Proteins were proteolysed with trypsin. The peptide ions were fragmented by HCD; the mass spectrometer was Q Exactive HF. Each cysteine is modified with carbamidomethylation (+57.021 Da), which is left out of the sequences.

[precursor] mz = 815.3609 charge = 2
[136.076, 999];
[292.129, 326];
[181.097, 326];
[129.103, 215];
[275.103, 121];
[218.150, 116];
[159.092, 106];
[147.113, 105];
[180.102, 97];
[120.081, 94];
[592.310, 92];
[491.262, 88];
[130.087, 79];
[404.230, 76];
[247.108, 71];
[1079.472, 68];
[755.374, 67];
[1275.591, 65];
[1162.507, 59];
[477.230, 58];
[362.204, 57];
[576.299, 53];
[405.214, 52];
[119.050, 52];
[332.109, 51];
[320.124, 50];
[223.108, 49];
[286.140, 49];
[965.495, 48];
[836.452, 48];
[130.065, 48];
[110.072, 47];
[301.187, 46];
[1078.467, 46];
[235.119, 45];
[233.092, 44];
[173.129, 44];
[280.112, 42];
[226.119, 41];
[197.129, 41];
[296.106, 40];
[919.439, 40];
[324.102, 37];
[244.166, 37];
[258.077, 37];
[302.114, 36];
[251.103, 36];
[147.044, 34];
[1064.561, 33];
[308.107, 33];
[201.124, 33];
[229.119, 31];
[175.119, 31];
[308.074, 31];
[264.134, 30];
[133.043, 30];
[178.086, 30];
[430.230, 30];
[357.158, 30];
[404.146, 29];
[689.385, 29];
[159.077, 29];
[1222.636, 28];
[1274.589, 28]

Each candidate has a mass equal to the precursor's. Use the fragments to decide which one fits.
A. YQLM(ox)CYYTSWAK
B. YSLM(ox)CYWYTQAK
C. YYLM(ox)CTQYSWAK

A (YQLM(ox)CYYTSWAK).

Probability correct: 0.99
What each peak is: 147.113 is y1, 218.150 is y2, 404.230 is y3, 491.262 is y4, 592.310 is y5, 755.374 is y6, 1078.467 is y8, 292.129 is b2, 405.214 is b3, 129.103 is y1-H2O, 130.087 is y1-NH3, 201.124 is y2-NH3, 1274.589 is y10-CH4SO, 275.103 is b2-NH3, 264.134 is a2, 296.106 is internal CY-CO, 308.074 is internal M(ox)C, 324.102 is internal CY, 133.043 is imm(C(cam)), 136.076 is imm(Y), 159.092 is imm(W)